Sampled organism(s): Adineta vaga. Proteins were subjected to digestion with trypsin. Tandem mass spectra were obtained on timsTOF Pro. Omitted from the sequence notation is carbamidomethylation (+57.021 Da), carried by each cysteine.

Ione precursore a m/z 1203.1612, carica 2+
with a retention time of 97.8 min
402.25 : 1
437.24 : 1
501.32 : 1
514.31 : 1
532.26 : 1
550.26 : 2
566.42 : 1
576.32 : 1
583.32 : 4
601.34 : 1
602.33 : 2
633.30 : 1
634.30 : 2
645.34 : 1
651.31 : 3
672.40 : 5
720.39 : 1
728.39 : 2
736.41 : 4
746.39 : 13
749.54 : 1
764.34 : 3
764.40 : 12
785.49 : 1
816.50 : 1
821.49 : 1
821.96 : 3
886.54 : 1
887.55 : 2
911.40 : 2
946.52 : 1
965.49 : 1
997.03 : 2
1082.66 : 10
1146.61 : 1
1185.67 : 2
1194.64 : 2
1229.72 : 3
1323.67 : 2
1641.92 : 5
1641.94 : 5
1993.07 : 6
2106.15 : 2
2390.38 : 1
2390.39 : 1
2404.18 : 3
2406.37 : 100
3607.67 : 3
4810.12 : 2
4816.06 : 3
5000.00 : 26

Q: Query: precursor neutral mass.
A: 2404.308 Da [(m/z − 1.00728) × 2].

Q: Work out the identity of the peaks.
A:
* 746.39 = b6-18
* 764.40 = b6
* 1082.66 = y10
* 1993.07 = y18
* 1641.92 = y15
* 672.40 = y6
* 583.32 = b5-18
* 736.41 = a6
* 1229.72 = y11
* 997.03 = y18(2+)
* 2106.15 = y19
* 1323.67 = b11
* 1194.64 = precursor-17(2+)
* 785.49 = y7
* 514.31 = b4
* 946.52 = y17(2+)
* 1146.61 = y20(2+)
* 886.54 = y8
* 601.34 = b5

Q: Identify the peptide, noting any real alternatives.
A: LWLTSYPSDLFPVTILQNGIK - firm

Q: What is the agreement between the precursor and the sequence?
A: Error in ppm: +1.5 (calculated m/z 1203.1594).

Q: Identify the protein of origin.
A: Dynein axonemal heavy chain 7 (XAT740_LOCUS21784, A0A814TYZ7, Adineta ricciae), residues 3588 to 3608; the same sequence is also encoded elsewhere (other genes: 9).

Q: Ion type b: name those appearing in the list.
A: b4, b5, b6 and b11.